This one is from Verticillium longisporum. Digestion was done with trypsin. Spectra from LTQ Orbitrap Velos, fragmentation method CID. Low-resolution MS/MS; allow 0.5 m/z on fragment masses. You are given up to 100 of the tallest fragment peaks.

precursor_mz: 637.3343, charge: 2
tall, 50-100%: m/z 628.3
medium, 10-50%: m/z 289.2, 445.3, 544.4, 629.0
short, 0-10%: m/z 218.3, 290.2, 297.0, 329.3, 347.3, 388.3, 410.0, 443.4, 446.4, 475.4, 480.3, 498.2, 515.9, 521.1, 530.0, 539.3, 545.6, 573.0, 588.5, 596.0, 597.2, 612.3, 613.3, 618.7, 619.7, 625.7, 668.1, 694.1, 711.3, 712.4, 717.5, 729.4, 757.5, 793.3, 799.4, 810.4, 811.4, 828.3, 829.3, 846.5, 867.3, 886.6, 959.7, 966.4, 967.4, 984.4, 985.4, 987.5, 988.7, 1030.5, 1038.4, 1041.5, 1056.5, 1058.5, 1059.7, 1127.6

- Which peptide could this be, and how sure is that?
    ENALEEIKEAK, near certain, 99%

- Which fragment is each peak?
    628.3 prec-H2O++
  846.5 y(7)
  1056.5 b(9)
  717.5 y(6)
  573.0 y(10)++
  1038.4 b(9)-H2O
  218.3 y(2)
  959.7 y(8)
  1030.5 y(9)
  515.9 y(9)++
  475.4 y(4)
  588.5 y(5)
  347.3 y(3)